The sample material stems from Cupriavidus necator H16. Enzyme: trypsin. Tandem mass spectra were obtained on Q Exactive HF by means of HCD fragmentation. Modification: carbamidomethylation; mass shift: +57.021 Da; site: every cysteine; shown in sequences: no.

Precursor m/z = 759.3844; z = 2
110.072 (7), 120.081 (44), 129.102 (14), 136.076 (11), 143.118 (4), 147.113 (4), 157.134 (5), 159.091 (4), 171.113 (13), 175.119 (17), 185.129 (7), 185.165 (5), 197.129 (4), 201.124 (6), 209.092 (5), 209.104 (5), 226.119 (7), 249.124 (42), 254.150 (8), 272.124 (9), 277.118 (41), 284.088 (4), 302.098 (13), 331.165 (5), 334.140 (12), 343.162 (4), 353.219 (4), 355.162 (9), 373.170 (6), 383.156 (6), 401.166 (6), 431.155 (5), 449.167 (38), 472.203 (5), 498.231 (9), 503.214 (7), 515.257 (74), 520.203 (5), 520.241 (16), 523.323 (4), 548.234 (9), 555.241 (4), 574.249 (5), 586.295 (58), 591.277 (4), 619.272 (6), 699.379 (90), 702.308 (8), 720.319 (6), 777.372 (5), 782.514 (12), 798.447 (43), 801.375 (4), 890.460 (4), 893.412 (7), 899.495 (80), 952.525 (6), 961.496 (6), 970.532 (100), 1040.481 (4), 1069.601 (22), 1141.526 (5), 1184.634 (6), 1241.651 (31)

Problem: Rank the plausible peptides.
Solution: {"FEGDVATVLAPGGER": 0.99}

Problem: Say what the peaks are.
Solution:
120.081,immonium F
143.118,VA-CO internal
157.134,LA-CO internal
171.113,VA internal
175.119,y1
185.129,LA internal
201.124,TV internal
226.119,APG internal
249.124,a2
272.124,GDV internal
277.118,b2
284.088,EGD-H2O internal
302.098,EGD internal
334.140,b3
343.162,GDVA internal
401.166,EGDV internal
431.155,b4-H2O
449.167,b4
498.231,y5-NH3
515.257,y5
520.241,a5
548.234,b5
586.295,y6
591.277,a6
619.272,b6
699.379,y7
702.308,b7-H2O
720.319,b7
798.447,y8
801.375,b8-H2O
899.495,y9
952.525,y10-H2O
970.532,y10
1069.601,y11
1184.634,y12
1241.651,y13

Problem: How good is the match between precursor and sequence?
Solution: Taking 759.3834 as the calculated m/z, the error equals +1.4 ppm.

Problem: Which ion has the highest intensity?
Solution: mz=970.532; ion=y10; description=the last 10 residues (ATVLAPGGER), charge 1+

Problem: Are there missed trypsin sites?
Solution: No.

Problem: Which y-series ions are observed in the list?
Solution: y1, y5, y6, y7, y8, y9, y10, y11, y12 and y13.